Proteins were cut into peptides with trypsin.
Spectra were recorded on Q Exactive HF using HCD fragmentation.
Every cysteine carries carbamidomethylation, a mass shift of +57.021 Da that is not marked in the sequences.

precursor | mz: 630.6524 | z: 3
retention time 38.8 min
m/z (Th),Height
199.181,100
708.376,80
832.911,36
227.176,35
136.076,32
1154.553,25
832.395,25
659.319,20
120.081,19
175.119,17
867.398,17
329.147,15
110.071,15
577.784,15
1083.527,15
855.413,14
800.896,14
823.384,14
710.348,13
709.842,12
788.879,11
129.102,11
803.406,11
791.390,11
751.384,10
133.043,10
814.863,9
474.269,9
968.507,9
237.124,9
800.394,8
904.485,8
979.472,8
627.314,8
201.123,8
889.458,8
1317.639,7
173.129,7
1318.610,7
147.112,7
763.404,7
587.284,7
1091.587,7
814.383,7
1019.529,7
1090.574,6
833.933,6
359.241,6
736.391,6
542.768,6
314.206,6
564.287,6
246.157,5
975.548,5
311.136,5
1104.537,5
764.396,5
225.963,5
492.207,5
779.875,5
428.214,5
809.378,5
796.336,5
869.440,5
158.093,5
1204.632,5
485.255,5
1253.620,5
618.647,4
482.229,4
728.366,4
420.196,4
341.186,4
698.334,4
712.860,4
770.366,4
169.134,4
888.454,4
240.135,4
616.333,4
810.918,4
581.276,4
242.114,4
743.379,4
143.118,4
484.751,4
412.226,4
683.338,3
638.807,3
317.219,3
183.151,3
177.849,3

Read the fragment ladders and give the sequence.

Precursor: m/z 630.6524; charge: 3+; neutral mass: 1888.935 Da.

The y ions, taken from the C-terminus, build up from water plus a proton (19.018):
y1 175.119: +156.101 = R
y2 246.157: +71.038 = A
y3 359.241: +113.084 = L/I
y4 474.269: +115.028 = D
y6 708.376: +234.107 = tentatively A + Y, or F + S, or H + P, order unknown
y7 855.413: +147.037 = M(+15.99)
y8 968.507: +113.094 = L/I
y9 1083.527: +115.020 = D
y10 1154.553: +71.026 = A
Mass difference, last y ion to MH+: 735.39 = an open gap

b ladder, starting at 1.007 for a proton, read from the N-terminus:
b2 227.176: +226.169 = a gap consistent with L/I + L/I
b3 314.206: +87.030 = S
b ion 736.391: +422.185 = an open gap

That gives (226.169 Da)S(422.185 Da)ADLM[Oxidation](234.107 Da)DLAR; these steps do not settle the rest. Each L may be isoleucine.

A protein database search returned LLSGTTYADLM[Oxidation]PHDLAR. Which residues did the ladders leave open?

Gap 226.169 -> LL (226.168)
Gap 422.185 -> GTTY (422.180)
Gap 234.107 -> PH (234.112)
The peptide's calculated mass is 1888.935 Da.

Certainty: 99%
Labelled peaks:
- 175.119: y1
- 246.157: y2
- 359.241: y3
- 474.269: y4
- 708.376: y6
- 855.413: y7
- 428.214: y7++
- 968.507: y8
- 484.751: y8++
- 1083.527: y9
- 1154.553: y10
- 577.784: y10++
- 1317.639: y11
- 659.319: y11++
- 709.842: y12++
- 788.879: y14++
- 832.395: y15++
- 227.176: b2
- 314.206: b3
- 736.391: b7
- 158.093: y1-NH3
- 1019.529: y9-CH4SO
- 1090.574: y10-CH4SO
- 779.875: y14-H2O++
- 800.394: y15-CH4SO++
- 823.384: y15-H2O++
- 199.181: a2
- 173.129: internal LS-CO
- 201.123: internal LS
- 110.071: imm H
- 136.076: imm Y
- 710.348: y12++ 13C
- 800.896: y15-CH4SO++ 13C
- 1091.587: y10-CH4SO 13C